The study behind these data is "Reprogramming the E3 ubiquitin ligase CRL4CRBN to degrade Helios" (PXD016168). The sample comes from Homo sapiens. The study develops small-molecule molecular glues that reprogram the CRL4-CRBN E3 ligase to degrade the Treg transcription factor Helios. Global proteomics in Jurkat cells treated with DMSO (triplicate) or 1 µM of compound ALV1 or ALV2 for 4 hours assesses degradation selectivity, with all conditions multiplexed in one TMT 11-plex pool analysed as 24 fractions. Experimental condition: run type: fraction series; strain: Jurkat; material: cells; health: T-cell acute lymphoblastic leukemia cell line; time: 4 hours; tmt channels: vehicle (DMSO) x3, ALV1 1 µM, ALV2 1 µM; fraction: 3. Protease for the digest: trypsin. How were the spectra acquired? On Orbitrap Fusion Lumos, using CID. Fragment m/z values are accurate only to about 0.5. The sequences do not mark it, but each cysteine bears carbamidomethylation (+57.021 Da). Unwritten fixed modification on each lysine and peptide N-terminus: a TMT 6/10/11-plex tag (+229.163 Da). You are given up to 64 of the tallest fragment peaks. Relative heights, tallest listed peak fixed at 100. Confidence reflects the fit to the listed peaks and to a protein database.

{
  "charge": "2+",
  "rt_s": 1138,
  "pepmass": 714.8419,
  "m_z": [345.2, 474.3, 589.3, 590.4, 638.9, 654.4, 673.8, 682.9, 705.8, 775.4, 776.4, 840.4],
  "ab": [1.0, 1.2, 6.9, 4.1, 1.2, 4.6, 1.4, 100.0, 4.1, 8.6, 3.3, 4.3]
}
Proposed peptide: DEDADM[Oxidation]MK [tentative, 55%]; DEDADMM[Oxidation]K [tentative, 45%]
The peaks do not settle the modification site.
Neutral mass: 1427.669 Da
Fragment annotation for the first candidate:
- b1, 345.2
- b2, 474.3
- b3, 589.3
- y3, 654.4
- parent-H2O(2+), 705.8
- b5, 775.4
- b5 13C, 776.4
- y5, 840.4